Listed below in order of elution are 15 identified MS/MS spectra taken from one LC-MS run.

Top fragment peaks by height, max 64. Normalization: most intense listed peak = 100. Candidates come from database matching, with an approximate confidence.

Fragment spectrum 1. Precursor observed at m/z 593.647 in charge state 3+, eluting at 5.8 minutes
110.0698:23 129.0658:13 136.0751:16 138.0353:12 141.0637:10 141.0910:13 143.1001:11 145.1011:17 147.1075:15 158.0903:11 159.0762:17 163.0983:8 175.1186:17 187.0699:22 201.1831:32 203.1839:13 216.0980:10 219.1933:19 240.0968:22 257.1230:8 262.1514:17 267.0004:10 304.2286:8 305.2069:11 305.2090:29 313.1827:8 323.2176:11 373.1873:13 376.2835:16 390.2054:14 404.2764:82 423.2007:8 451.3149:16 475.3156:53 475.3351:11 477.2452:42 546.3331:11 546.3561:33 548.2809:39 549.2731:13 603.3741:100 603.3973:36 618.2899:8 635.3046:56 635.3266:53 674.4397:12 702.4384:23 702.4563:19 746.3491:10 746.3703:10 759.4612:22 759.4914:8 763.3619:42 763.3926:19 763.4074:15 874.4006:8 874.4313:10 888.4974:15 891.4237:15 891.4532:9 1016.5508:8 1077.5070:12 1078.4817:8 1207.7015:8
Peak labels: 603.3741 b4 | 404.2764 b1 | 635.3046 y6 | 475.3156 b2 | 477.2452 y4 | 763.3619 y7 | 548.2809 y5 | 546.3561 b3 | 305.2090 tag ion | 702.4384 b5 | 187.0699 GE internal | 759.4612 b6 | 175.1186 y1 | 262.1514 y2 | 159.0762 SA internal | 376.2835 a1 | 888.4974 b7 | 891.4237 y8 | 390.2054 y3 | 373.1873 y3-NH3 | 129.0658 AG internal | 1077.5070 y10 | 158.0903 y1-NH3 | 141.0637 SA-H2O internal | 746.3491 y7-NH3 | 216.0980 QS internal | 874.4006 y8-NH3 | 1016.5508 b8 | 618.2899 y6-NH3 | 257.1230 QQ internal
Match: [iTRAQ8plex]-VAAGVGEQQSASQSR
Probability: 99%
Elemental formula: C65[13C]7H123N24[15N]O27
Theoretical neutral mass: 1777.9225 Da
Species: Arachis hypogaea

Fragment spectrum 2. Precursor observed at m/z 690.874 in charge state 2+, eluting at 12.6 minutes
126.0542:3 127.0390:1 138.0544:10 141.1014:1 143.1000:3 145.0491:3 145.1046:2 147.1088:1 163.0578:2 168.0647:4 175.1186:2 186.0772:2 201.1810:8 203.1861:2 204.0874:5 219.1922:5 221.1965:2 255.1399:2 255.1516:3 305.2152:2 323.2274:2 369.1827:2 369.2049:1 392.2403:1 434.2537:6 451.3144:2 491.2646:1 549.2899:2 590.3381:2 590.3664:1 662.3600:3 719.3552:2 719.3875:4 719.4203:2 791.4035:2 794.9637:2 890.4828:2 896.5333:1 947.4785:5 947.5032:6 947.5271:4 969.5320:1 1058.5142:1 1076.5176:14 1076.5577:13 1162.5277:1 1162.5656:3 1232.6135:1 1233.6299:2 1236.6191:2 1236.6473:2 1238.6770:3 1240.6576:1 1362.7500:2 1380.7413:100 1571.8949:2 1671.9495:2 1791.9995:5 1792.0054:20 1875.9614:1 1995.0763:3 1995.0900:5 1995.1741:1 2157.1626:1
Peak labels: 1380.7413 precursor | 434.2537 b1 | 947.5032 y9 | 719.3875 b4 | 662.3600 y6 | 791.4035 y7 | 369.1827 y4-NH3 | 590.3381 b3 | 175.1186 y1
Match: [iTRAQ8plex]-EGVELYGGPR
Probability: 90%
Elemental formula: C54[13C]7H97N16[15N]O19
Theoretical neutral mass: 1379.7352 Da

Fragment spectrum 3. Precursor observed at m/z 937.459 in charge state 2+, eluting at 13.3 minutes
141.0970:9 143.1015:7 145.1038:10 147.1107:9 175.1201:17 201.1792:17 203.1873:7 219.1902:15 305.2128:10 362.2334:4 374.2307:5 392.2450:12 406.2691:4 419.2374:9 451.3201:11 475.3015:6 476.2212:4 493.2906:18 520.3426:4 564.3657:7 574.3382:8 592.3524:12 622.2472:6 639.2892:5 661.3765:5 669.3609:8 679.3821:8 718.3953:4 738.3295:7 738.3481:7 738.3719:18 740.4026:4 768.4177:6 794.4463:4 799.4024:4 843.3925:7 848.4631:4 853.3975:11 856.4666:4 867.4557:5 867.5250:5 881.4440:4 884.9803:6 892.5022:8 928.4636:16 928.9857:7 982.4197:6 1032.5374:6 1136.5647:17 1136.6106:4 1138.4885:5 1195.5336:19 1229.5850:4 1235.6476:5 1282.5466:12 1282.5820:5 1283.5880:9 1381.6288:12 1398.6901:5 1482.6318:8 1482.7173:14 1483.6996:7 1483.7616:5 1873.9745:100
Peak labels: 1195.5336 y11 | 493.2906 b2 | 175.1201 y1 | 1136.5647 b9 | 928.4636 precursor-H2O++ | 1381.6288 y13 | 592.3524 b3 | 1282.5466 y12 | 392.2450 b1 | 305.2128 tag ion | 892.5022 b7 | 679.3821 b4 | 738.3481 y6 | 564.3657 a3 | 622.2472 y5-NH3 | 982.4197 y8 | 1138.4885 y10 | 661.3765 b4-H2O | 1235.6476 b10 | 1398.6901 b11 | 718.3953 b5-H2O
Match: [iTRAQ8plex]-STVSGGVEDVYGEDR
Probability: 99%
Elemental formula: C71[13C]7H124N21[15N]O31
Theoretical neutral mass: 1872.9008 Da

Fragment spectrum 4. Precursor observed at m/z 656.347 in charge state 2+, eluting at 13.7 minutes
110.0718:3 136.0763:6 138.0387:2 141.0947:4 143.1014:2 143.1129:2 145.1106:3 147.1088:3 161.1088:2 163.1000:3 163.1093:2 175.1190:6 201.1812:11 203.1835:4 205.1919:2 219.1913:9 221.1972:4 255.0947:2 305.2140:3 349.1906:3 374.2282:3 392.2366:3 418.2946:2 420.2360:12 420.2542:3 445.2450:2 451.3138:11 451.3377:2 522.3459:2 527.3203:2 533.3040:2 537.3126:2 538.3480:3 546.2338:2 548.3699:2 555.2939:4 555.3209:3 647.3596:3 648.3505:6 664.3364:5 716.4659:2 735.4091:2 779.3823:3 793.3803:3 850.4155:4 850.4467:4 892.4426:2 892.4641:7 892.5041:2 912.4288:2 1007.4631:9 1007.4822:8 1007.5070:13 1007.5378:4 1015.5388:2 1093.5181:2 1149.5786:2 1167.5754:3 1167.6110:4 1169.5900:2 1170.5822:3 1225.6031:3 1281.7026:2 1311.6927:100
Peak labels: 420.2360 b1 | 892.4641 y8 | 175.1190 y1 | 648.3505 b3 | 664.3364 y6 | 850.4155 b5 | 793.3803 y7 | 779.3823 b4 | 392.2366 a1 | 445.2450 y4-NH3 | 533.3040 y5
Match: [iTRAQ8plex]-DVEMAISSR
Probability: 90%
Elemental formula: C47[13C]7H94N15[15N]O19S
Theoretical neutral mass: 1310.6807 Da
Species: Arachis hypogaea

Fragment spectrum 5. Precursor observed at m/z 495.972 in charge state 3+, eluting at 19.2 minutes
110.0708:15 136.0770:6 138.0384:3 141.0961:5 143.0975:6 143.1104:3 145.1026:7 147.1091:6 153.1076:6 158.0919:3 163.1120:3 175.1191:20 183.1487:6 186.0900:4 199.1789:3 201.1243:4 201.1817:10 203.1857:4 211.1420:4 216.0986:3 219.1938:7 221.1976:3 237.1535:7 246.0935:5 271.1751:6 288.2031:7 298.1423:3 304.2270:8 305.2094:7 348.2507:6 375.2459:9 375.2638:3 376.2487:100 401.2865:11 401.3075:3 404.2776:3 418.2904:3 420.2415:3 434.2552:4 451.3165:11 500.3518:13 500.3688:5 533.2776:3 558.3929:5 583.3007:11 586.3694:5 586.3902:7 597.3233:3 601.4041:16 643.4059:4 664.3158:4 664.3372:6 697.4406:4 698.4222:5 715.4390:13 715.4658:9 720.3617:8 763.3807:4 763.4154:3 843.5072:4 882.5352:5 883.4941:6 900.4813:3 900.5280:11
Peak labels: 376.2487 b1 | 175.1191 y1 | 601.4041 y5 | 715.4390 y6 | 500.3518 y4 | 401.2865 y3 | 900.5280 y8 | 288.2031 y2 | 586.3902 b3 | 183.1487 PL-CO internal | 883.4941 y8-NH3 | 348.2507 a1 | 271.1751 y2-NH3 | 558.3929 a3 | 698.4222 y6-NH3 | 211.1420 PL internal | 643.4059 b4 | 697.4406 y6-H2O | 843.5072 y7 | 201.1243 TV internal | 216.0986 NT internal | 158.0919 y1-NH3
Match: [iTRAQ8plex]-APLGQNTVLLR
Probability: 95%
Elemental formula: C59[13C]7H116N19[15N]O18
Theoretical neutral mass: 1484.8982 Da

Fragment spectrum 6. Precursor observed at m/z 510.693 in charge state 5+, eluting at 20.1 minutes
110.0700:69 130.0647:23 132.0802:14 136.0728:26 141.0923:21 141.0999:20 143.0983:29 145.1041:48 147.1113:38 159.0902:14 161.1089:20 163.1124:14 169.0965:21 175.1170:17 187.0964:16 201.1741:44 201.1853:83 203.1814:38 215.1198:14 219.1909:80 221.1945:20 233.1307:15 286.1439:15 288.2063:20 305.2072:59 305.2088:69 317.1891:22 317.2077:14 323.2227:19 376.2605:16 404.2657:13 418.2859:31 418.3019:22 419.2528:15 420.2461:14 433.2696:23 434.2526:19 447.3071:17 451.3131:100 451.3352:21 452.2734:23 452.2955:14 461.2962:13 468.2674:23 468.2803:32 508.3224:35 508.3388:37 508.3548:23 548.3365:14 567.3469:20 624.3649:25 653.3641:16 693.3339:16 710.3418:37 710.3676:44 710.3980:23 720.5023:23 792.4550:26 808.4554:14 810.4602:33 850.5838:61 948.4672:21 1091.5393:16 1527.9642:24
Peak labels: 110.0700 imm H | 850.5838 b2 | 710.3676 y5 | 136.0728 imm Y | 792.4550 b15+++ | 418.3019 b1 | 948.4672 y7 | 175.1170 y1 | 693.3339 y5-NH3
Match: [iTRAQ8plex]-IK[iTRAQ8plex]PAVNQIETHPYFQR
Probability: 90%
Elemental formula: C103[13C]14H185N31[15N]2O30
Theoretical neutral mass: 2548.4376 Da

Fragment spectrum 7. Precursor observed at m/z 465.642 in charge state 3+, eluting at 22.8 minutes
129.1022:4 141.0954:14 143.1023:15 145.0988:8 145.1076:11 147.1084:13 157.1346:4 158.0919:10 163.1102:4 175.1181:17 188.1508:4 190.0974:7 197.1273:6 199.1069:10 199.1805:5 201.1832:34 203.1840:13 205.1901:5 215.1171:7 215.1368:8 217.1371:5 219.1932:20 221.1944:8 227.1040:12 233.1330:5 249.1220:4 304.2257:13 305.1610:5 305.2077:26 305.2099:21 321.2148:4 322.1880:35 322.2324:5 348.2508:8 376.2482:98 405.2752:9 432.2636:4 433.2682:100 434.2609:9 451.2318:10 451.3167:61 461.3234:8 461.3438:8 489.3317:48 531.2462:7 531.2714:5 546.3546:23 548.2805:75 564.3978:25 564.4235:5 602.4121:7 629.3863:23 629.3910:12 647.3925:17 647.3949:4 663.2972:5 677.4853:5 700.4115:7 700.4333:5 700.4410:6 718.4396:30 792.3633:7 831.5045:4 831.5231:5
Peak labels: 433.2682 b1 | 451.3167 y1 | 718.4396 b4 | 564.3978 y2 | 546.3546 b2 | 305.2099 tag ion | 629.3910 b3-H2O | 405.2752 a1 | 831.5231 b5 | 677.4853 y3 | 700.4333 b4-H2O | 647.3949 b3
Match: [iTRAQ8plex]-QITALLK[iTRAQ8plex]
Probability: 95%
Elemental formula: C50[13C]14H115N15[15N]2O16
Theoretical neutral mass: 1393.9118 Da

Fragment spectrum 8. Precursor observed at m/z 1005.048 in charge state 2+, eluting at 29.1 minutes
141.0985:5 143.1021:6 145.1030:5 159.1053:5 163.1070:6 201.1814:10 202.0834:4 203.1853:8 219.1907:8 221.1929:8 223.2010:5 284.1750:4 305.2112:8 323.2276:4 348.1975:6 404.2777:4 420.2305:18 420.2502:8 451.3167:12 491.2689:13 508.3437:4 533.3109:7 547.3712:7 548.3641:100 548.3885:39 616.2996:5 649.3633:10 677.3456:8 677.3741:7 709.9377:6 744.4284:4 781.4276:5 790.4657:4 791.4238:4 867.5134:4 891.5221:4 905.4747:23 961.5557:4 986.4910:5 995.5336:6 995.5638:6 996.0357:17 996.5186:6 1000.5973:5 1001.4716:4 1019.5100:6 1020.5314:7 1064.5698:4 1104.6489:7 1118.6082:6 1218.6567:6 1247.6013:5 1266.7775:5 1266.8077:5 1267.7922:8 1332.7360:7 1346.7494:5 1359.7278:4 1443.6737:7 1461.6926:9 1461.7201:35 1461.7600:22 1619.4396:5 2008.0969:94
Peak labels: 548.3641 y2 | 1461.7201 b10 | 905.4747 b5 | 996.0357 precursor-H2O++ | 491.2689 b2 | 451.3167 y1 | 649.3633 a3 | 305.2112 tag ion | 677.3456 b3 | 1332.7360 y9 | 1019.5100 b6 | 996.5186 precursor-NH3++ | 1247.6013 b8 | 891.5221 y5
Match: [iTRAQ8plex]-DAWLDNVEVDPK[iTRAQ8plex]
Probability: 99%
Elemental formula: C76[13C]14H141N21[15N]2O28
Theoretical neutral mass: 2008.0727 Da
Species: Arachis hypogaea

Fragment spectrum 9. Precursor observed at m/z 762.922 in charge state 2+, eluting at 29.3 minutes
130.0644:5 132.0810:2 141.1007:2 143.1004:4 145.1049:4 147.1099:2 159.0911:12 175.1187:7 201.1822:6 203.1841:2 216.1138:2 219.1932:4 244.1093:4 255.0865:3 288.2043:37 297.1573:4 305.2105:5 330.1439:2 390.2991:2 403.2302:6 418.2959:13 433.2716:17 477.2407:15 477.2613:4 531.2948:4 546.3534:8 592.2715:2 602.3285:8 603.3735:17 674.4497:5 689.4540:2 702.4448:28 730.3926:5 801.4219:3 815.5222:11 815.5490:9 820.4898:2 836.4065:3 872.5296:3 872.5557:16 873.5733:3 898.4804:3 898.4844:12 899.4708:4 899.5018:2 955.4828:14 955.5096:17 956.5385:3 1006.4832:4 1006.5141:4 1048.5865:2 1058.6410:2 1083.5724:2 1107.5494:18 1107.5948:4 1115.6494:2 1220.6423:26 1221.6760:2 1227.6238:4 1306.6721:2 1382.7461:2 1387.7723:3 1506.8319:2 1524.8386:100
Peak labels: 1524.8386 precursor | 1107.5494 y10 | 477.2407 y4 | 418.2959 b1 | 175.1187 y1 | 305.2105 tag ion | 1006.4832 y9 | 836.4065 y7 | 689.4540 b4 | 592.2715 y5 | 390.2991 a1 | 1048.5865 b7 | 820.4898 b5
Match: [iTRAQ8plex]-LTGLMLDNTSR
Probability: 90%
Elemental formula: C57[13C]7H113N18[15N]O21S
Theoretical neutral mass: 1523.8284 Da
Species: Arachis hypogaea

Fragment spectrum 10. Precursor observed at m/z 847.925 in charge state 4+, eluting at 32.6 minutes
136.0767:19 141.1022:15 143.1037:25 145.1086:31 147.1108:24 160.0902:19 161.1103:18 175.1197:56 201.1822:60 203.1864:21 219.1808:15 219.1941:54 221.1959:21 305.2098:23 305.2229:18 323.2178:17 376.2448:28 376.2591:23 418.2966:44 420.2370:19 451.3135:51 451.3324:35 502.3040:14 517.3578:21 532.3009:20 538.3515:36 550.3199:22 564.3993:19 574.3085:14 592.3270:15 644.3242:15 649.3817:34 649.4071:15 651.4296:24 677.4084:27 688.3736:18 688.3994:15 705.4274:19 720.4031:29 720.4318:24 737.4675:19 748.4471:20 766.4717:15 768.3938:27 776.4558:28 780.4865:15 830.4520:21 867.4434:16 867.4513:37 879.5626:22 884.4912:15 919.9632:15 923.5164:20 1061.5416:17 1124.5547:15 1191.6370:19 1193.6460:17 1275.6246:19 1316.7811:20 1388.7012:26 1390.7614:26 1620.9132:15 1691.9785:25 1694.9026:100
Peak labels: 451.3135 y1 | 867.4513 b5 | 538.3515 y2 | 768.3938 b4 | 651.4296 y3 | 305.2098 tag ion | 879.5626 y5 | 748.4471 y4-H2O | 420.2370 b1 | 136.0767 imm Y | 1193.6460 y8 | 766.4717 y4
Match: [iTRAQ8plex]-DYGQVIEASPDGDEFGPNDAQLDLSK[iTRAQ8plex]
Probability: 90%
Elemental formula: C133[13C]14H226N36[15N]2O53
Theoretical neutral mass: 3387.6568 Da
Species: Arachis hypogaea

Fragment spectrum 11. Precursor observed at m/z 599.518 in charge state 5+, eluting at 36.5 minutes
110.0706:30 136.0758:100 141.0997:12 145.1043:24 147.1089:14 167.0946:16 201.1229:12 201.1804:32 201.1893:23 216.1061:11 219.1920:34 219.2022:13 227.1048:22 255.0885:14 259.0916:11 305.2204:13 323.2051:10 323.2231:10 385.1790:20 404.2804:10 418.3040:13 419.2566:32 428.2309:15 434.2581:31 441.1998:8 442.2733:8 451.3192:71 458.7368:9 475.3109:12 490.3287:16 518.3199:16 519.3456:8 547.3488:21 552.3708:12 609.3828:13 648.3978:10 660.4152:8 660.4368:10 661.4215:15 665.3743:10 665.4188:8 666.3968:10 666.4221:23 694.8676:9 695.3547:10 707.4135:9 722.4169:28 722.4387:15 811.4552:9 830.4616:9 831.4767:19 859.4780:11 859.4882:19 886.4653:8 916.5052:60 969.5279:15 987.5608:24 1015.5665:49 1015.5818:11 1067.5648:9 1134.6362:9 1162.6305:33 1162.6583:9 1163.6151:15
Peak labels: 136.0758 imm Y | 451.3192 y1 | 916.5052 b6 | 1015.5665 b7 | 1162.6305 b8 | 419.2566 b1 | 110.0706 imm H | 722.4169 b4 | 227.1048 PE internal | 831.4767 a5 | 490.3287 a2 | 518.3199 b2 | 609.3828 y3 | 552.3708 y2 | 859.4780 b5 | 666.3968 y4 | 648.3978 y4-H2O | 811.4552 y5-H2O | 694.8676 b10++ | 1134.6362 a8 | 441.1998 PEVD internal
Match: [iTRAQ8plex]-NVFGHGVFPEVDATNLYYGGTK[iTRAQ8plex]
Probability: 99%
Elemental formula: C124[13C]14H205N33[15N]2O39
Theoretical neutral mass: 2992.5544 Da

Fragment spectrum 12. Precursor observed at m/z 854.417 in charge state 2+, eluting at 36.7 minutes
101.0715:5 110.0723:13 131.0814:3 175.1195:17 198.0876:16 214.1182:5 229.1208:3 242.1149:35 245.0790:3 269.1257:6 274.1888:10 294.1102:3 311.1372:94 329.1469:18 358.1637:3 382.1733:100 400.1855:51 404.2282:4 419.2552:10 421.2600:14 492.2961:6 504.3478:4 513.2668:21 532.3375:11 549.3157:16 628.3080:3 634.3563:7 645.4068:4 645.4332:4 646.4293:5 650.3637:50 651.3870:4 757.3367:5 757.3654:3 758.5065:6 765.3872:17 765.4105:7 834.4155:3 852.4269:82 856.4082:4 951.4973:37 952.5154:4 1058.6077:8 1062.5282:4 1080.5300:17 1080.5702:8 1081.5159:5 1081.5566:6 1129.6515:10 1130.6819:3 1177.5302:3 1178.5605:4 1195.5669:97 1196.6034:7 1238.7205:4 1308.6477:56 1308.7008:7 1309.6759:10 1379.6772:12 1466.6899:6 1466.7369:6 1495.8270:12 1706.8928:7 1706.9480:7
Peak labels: 382.1733 b4-H2O | 1195.5669 y11 | 311.1372 b3-H2O | 852.4269 y8 | 1308.6477 y12 | 400.1855 b4 | 650.3637 y6 | 951.4973 y9 | 242.1149 b2 | 513.2668 b5 | 329.1469 b3 | 765.3872 y7 | 1080.5300 y10 | 175.1195 y1 | 549.3157 y5 | 421.2600 y3 | 1379.6772 y13 | 274.1888 y2 | 492.2961 y4 | 757.3367 b7 | 101.0715 imm Q | 214.1182 a2 | 1062.5282 y10-H2O | 856.4082 b8 | 404.2282 y3-NH3 | 358.1637 IDE internal | 834.4155 y8-H2O | 245.0790 DE internal | 229.1208 ID internal
Match: [Acetyl]-AQSAIDEVSDTGAFVR
Probability: 99%
Elemental formula: C72H114N20O28
Theoretical neutral mass: 1706.8111 Da
Species: Arachis hypogaea

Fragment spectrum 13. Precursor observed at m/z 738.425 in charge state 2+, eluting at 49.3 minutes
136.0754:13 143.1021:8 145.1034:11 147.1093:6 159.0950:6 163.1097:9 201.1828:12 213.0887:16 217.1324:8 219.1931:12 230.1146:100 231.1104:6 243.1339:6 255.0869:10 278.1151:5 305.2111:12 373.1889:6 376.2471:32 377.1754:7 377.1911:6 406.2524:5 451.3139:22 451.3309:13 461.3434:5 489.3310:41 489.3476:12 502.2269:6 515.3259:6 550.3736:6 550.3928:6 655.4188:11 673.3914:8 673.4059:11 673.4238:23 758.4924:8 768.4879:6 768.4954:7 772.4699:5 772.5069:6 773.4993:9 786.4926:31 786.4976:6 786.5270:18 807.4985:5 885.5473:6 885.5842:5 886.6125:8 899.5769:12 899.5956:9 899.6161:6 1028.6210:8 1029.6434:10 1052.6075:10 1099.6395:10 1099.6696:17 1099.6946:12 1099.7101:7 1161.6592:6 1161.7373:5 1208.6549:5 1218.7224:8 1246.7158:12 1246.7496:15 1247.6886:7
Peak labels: 230.1146 y2 | 489.3310 b2 | 376.2471 b1 | 673.4238 b4 | 1099.6696 b8 | 213.0887 y2-NH3 | 1246.7496 b9 | 305.2111 tag ion | 655.4188 b4-H2O | 899.5956 b6 | 1028.6210 b7 | 768.4954 b5-H2O | 377.1754 y3 | 786.4976 b5 | 461.3434 a2
Match: [iTRAQ8plex]-ALPSIIEAFPN
Probability: 99%
Elemental formula: C62[13C]7H110N15[15N]O19
Theoretical neutral mass: 1474.8338 Da

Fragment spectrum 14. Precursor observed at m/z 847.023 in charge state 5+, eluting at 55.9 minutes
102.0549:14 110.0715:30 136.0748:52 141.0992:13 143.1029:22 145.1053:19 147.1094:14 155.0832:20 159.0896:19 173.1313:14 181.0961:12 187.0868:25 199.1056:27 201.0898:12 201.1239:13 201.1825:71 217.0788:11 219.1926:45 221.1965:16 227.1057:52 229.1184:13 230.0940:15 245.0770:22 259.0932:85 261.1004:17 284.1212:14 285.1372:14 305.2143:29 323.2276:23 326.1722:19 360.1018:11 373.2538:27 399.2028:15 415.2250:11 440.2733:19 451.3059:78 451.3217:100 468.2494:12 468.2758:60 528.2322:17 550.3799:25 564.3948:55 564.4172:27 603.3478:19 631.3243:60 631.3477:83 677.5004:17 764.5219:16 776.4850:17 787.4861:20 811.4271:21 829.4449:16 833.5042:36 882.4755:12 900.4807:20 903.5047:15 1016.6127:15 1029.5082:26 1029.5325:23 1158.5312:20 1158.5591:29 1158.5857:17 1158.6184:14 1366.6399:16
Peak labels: 451.3217 y1 | 631.3477 b2 | 468.2758 b1 | 564.3948 y2 | 136.0748 imm Y | 305.2143 tag ion | 1158.5591 b7 | 1029.5082 b6 | 811.4271 b4-H2O | 900.4807 b5 | 603.3478 a2 | 440.2733 a1 | 528.2322 PTAEE internal | 829.4449 b4 | 764.5219 y4 | 102.0549 imm E | 882.4755 b5-H2O
Match: [iTRAQ8plex]-YYPTAEEVYGEDVETLVMDEDEQSLEQSIIK[iTRAQ8plex]
Probability: 90%
Elemental formula: C172[13C]14H288N40[15N]2O67S
Theoretical neutral mass: 4230.0551 Da

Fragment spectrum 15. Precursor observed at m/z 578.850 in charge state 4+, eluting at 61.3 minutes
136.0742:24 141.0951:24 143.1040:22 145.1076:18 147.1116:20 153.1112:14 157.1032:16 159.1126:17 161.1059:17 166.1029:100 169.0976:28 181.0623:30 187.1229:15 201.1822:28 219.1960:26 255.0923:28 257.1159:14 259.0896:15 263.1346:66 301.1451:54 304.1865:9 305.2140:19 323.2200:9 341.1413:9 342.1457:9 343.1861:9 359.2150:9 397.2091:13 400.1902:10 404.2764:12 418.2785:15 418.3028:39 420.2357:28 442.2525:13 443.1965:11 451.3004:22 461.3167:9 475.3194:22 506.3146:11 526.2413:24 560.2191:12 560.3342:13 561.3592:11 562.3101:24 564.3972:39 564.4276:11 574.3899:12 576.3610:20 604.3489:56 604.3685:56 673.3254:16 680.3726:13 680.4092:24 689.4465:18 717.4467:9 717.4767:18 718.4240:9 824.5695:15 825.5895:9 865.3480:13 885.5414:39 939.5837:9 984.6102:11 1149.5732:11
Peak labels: 604.3685 b3 | 418.3028 b1 | 564.3972 y2 | 885.5414 b6 | 475.3194 b2 | 576.3610 a3 | 305.2140 tag ion | 824.5695 y4 | 404.2764 y4-NH3++ | 984.6102 b7 | 717.4467 b4
Match: [iTRAQ8plex]-IGEIPAVEEFVFLK[iTRAQ8plex]L
Probability: 99%
Elemental formula: C97[13C]14H178N22[15N]2O28
Theoretical neutral mass: 2311.3653 Da

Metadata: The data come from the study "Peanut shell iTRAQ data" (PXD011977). This one is from Arachis hypogaea. iTRAQ-labelled peptides pooled, fractionated by high-pH (pH 9.8) reversed-phase HPLC on a Prominence system, fractions analysed on a TripleTOF 5600. The sample: run type: fraction series; material: shell; extract: high-pH reversed-phase peptide fraction; itraq channels: mixed treatment conditions. Proteolysis was carried out with trypsin. Acquired on TripleTOF 5600.